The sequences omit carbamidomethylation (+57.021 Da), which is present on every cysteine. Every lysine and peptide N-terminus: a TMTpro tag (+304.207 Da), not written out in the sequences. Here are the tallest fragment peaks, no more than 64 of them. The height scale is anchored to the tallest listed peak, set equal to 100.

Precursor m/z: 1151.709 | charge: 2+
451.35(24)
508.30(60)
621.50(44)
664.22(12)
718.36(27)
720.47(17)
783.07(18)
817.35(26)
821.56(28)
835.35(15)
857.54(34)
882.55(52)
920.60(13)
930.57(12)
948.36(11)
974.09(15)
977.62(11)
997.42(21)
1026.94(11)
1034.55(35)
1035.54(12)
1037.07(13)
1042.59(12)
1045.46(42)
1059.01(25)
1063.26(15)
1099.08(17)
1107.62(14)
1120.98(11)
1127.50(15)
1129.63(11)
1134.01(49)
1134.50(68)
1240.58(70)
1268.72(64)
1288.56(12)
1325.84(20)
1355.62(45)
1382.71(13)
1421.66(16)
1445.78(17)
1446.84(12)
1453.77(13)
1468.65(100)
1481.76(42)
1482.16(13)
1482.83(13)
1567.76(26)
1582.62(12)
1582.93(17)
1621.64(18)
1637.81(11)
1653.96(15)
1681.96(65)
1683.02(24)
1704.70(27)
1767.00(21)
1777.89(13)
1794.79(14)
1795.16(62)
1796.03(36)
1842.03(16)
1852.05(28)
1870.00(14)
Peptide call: RPVAEANLLGGVTVLGK - 99%
Modified residues: only the fixed ones
Elemental formula: C91[13C]14H182N24[15N]4O28
Calculated monoisotopic mass: 2301.4029 Da
Matched intensity: 45%
Bond coverage: 11 of 16
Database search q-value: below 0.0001
Taxon: Streptomyces formicae
Marked peaks:
y(1) 451.35
y(2) 508.30
y(3) 621.50
y(4) 720.47
y(5) 821.56
y(6) 920.60
y(7) 977.62
y(8) 1034.55
y(12) 1445.78
y(16) 1842.03
b(5) 857.54
b(7) 1042.59
b(9) 1268.72
b(10) 1325.84
b(11) 1382.71
b(12) 1481.76
b(13) 1582.93
b(14) 1681.96
b(15) 1795.16
b(16) 1852.05
y(9)-H2O 1129.63
b(15)-NH3 1777.89
a(14) 1653.96
y(8) isotope 1035.54
y(12) isotope 1446.84
b(14) isotope 1683.02
b(15) isotope 1796.03

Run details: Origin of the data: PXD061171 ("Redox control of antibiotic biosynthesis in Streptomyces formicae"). Sample origin: Streptomyces formicae. Enzyme: trypsin. Instrument: Orbitrap Eclipse (fragmentation by CID). Fragment masses are of low resolution, good to about 0.5 m/z.